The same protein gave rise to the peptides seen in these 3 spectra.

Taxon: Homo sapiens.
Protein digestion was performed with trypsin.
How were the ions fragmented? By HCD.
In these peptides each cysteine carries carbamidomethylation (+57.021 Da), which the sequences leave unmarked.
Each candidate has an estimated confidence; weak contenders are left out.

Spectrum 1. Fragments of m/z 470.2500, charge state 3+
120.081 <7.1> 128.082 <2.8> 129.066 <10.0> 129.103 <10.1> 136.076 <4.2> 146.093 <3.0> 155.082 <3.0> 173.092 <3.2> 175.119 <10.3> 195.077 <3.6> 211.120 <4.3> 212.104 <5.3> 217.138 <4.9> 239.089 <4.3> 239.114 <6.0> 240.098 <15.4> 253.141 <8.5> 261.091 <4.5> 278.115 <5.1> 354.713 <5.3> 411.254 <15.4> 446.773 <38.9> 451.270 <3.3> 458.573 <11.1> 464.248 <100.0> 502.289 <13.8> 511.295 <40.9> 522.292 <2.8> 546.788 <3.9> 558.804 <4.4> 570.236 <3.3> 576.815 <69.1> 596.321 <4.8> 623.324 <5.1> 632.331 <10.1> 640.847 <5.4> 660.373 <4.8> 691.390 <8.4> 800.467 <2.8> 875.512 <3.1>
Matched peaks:
mz,ion
136.076,imm Y
175.119,y1
239.114,b2-H2O
240.098,b2-NH3
261.091,internal ME
354.713,y5++
411.254,y6++
446.773,y7++
451.270,y3
464.248,precursor-H2O+++
502.289,y8-H2O++
511.295,y8++
570.236,b5-H2O
576.815,y9++
632.331,y10-NH3++
640.847,y10++
691.390,y5-NH3
875.512,y7-NH3
Interpretation: QQMEALTRYLR (99%)

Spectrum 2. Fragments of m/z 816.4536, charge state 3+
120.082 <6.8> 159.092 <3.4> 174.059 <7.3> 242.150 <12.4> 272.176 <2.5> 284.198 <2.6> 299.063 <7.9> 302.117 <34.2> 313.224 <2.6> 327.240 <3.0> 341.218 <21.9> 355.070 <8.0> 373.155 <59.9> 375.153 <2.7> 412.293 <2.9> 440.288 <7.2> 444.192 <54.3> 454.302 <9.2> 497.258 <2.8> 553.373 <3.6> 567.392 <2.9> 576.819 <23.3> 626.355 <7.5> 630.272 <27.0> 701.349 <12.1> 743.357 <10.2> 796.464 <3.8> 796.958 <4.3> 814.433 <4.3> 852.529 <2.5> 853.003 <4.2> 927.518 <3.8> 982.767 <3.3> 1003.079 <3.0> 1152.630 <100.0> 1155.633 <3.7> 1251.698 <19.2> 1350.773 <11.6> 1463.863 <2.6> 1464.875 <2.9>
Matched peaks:
mz,ion
120.082,imm F
159.092,imm W
174.059,b1
242.150,internal QL
284.198,internal LLG
302.117,b2
341.218,internal GALV
373.155,b3
444.192,b4
497.258,y5
576.819,y11++
626.355,y12++
630.272,b5
701.349,y7
743.357,b6
796.464,y16++
796.958,y16++ iso1
814.433,y8
853.003,y17++
927.518,y9
1152.630,y11
1251.698,y12
1350.773,y13
1463.863,y14
1464.875,y14 iso1
Interpretation: [Acetyl]-MQAAWLLGALVVPQLLGFGHGAR (99%)

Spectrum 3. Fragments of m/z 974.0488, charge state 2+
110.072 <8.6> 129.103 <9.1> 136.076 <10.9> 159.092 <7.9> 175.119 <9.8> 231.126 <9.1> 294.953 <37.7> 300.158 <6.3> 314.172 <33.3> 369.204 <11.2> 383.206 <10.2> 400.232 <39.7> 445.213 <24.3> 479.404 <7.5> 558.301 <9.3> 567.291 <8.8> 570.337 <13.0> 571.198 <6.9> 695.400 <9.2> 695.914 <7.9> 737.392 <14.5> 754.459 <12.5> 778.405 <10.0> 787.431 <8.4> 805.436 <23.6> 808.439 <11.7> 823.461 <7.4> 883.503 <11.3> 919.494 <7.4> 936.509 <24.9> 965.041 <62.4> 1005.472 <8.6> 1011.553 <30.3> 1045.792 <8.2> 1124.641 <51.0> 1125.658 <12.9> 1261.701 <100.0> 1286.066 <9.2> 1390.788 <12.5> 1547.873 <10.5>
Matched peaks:
mz,ion
110.072,imm H
175.119,y1
314.172,b3
383.206,y4-NH3
400.232,y4
445.213,b4
558.301,b5
570.337,y6
695.400,y13++
754.459,y8
805.436,b7-H2O
823.461,b7
883.503,y9
919.494,b8-NH3
965.041,precursor-H2O++
1011.553,y10
1124.641,y11
1261.701,y12
1547.873,b14
Interpretation: EALMLKHLQEALGLPAGR (99%)

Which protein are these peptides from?
C-type lectin domain family 11 member A (CLEC11A, Q9Y240).

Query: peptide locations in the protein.
MQAAWLLGALVVPQLLGFGHGAR (1-23), EALMLKHLQEALGLPAGR (44-61), QQMEALTRYLR (218-228).

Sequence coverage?
Coverage by residue: 52 of 323 (16%).